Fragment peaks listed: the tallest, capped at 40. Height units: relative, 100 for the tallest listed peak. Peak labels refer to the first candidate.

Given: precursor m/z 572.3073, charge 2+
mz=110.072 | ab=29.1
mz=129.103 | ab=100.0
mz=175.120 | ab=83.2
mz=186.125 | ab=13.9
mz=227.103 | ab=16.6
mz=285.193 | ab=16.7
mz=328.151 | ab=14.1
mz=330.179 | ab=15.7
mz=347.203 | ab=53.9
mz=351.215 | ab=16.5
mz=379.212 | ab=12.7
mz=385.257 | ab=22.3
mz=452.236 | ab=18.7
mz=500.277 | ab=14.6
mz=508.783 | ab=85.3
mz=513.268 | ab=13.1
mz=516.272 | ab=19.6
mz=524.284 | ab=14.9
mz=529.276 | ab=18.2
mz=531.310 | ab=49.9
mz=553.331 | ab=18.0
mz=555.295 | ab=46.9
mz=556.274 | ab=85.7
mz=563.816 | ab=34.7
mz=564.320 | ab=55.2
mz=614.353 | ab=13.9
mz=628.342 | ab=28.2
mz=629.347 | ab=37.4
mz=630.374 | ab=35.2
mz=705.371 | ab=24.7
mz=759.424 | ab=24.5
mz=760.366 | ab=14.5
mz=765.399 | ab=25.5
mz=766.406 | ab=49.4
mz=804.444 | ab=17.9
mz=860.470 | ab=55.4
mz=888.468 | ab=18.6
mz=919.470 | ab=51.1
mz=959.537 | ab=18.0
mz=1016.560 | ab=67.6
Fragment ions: {"175.120": "y1 +R", "385.257": "y3 +LP", "500.277": "y4 +D", "628.342": "y6 +GA", "765.399": "y7 +H", "379.212": "b4", "516.272": "b5 +H", "351.215": "a4", "110.072": "imm. H"}
ID: LGAHHGADLPR
Conf.: 0.99
Modified residues: none
Calculated monoisotopic mass: 1142.5945 Da
Intensity explained: 19%
Precursor neutral mass: 1142.600 Da
Stretches of unproven order: L1-H4, G6-A7, L9-P10
Apparently also in the isolation window: KGVTEVPMRK [z=2] - b2 186.125, b3 285.193, y4 531.310, b6 614.353, y5 630.374, y6 759.424, y7 860.470, y8 959.537, y9 1016.560

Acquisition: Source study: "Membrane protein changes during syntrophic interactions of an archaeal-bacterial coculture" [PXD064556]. Species listed for the study: Nitratidesulfovibrio vulgaris str. Hildenborough and Methanococcus maripaludis S2. Sample conditions: material: whole cells; medium: CCMA medium, anaerobic, 37 °C; time: stationary phase. The enzyme used for digestion was trypsin. The instrument was Orbitrap Exploris 480, and the fragmentation method was HCD.